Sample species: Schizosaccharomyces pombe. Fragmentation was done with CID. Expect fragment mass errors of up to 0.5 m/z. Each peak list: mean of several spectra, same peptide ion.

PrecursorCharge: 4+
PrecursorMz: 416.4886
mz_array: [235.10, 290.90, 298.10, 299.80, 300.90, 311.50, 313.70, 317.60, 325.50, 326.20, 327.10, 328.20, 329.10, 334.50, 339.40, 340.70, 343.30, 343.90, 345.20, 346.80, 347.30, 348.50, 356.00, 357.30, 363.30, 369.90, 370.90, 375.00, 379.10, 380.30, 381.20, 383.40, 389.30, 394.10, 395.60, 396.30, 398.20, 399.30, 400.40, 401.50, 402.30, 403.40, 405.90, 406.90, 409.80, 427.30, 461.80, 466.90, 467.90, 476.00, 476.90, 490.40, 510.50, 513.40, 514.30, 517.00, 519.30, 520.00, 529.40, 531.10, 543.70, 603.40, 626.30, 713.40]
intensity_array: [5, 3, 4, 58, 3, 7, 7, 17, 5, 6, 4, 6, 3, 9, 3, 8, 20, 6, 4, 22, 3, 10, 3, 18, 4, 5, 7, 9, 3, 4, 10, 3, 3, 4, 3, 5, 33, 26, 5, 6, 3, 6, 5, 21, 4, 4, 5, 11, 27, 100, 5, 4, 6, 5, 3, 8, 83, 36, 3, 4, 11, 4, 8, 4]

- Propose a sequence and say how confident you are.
  DFHLISPLHLTTLR
Estimated probability: 99%

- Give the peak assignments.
  317.60: y8+++, 346.80: y9+++, 357.30: b6++, 389.30: y3, 466.90: y8-H2O++, 467.90: y12+++, 476.00: y8++, 490.40: y4, 519.30: y9++, 603.40: y5, 626.30: b5, 713.40: b6

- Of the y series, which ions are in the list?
  y3, y4, y5, y8, y9 and y12.

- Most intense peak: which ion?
  The m/z 476.00 peak is y8++, meaning the last 8 residues (PLHLTTLR), charge 2+.